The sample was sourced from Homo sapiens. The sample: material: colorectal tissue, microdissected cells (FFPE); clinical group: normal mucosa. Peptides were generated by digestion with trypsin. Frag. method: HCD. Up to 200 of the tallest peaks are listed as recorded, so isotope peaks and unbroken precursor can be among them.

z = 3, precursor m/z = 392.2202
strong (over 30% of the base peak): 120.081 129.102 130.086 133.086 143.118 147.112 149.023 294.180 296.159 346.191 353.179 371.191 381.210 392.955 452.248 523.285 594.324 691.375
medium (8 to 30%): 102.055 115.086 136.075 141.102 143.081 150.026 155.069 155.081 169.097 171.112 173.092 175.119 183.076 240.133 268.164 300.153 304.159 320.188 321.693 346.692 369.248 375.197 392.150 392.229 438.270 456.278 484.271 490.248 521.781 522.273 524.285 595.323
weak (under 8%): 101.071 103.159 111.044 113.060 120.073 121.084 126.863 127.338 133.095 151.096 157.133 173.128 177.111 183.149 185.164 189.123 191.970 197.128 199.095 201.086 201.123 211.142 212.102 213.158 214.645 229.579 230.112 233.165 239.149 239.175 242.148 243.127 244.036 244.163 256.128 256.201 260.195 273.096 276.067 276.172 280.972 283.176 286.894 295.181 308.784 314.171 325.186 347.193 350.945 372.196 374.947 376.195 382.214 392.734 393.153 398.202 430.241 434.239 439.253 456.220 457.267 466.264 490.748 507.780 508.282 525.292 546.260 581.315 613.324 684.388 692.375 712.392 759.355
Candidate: EALGIPAAASFK
Posterior probability: 99%
Modified residues: none | Formula: C54H87N13O16 | Calculated monoisotopic mass: 1173.6394 Da | Precursor error: -0.5 ppm | Explained intensity: 63% | From protein: Bifunctional purine biosynthesis protein ATIC (ATIC, P31939) | Residues: 255-266 | Protein's organism: Homo sapiens | Measured neutral mass: 1173.639 Da | Residues the ladder does not order: E1-A2
Labelled peaks:
102.06: a1
115.09: int AA-CO
120.08: imm(F)
121.08: imm(F) isotope
129.10: y1-H2O
130.09: y1-NH3
141.10: int PA-CO
143.08: int AA
143.12: int LG-CO
147.11: y1
169.10: int PA
171.11: int LG
173.09: a2
183.08: b2-H2O
183.15: int IP-CO
201.09: b2
211.14: int IP
212.10: int AAS-H2O
230.11: int AAS
240.13: int PAA
242.15: int ALG
268.16: int GIP
276.17: y2-H2O
294.18: y2
295.18: y2 isotope
296.16: b3-H2O
314.17: b3
346.19: y7(2+)
346.69: y7(2+) isotope
347.19: y7(2+) 2nd isotope
353.18: b4-H2O
371.19: b4
372.20: b4 isotope
381.21: y3
382.21: y3 isotope
398.20: int PAAAS
434.24: y4-H2O
452.25: y4
456.28: a5
466.26: b5-H2O
484.27: b5
523.29: y5
524.29: y5 isotope
525.29: y5 2nd isotope
594.32: y6
595.32: y6 isotope
691.38: y7
692.38: y7 isotope